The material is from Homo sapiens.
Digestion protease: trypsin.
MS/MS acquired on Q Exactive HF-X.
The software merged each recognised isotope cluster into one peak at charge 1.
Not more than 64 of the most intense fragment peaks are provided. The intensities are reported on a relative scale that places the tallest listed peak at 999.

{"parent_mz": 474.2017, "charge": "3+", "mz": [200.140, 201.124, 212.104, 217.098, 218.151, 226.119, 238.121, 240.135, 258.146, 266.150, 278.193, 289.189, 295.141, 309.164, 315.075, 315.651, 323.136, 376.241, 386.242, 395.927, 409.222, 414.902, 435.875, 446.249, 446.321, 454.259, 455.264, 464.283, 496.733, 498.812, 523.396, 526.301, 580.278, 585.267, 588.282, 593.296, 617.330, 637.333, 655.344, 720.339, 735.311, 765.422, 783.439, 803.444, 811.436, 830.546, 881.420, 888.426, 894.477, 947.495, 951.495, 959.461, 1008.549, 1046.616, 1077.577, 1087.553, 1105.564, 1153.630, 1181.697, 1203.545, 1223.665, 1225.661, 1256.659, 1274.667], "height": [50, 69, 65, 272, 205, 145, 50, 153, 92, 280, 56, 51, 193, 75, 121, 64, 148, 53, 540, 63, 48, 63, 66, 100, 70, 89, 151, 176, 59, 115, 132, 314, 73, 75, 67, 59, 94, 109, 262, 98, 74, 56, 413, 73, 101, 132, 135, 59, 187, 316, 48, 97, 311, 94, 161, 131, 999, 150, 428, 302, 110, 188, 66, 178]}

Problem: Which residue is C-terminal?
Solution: Lysine (K).

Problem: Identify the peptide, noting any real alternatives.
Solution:
  FS[Phospho]PQKEAS[Phospho]PAAK	confident, 99%

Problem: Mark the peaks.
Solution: y2-H2O 200.140; y2-NH3 201.124; b2-H3PO4 217.098; y2 218.151; int. PAA 240.135; y3 289.189; b2 315.075; y4 386.242; y5-H3PO4 455.264; y9-NH3^2 496.733; y6-H3PO4 526.301; y11-H3PO4^2 588.282; y7-H3PO4 655.344; y7-H2O 735.311; y8-H3PO4 783.439; y8 881.420; y10-H3PO4 1008.549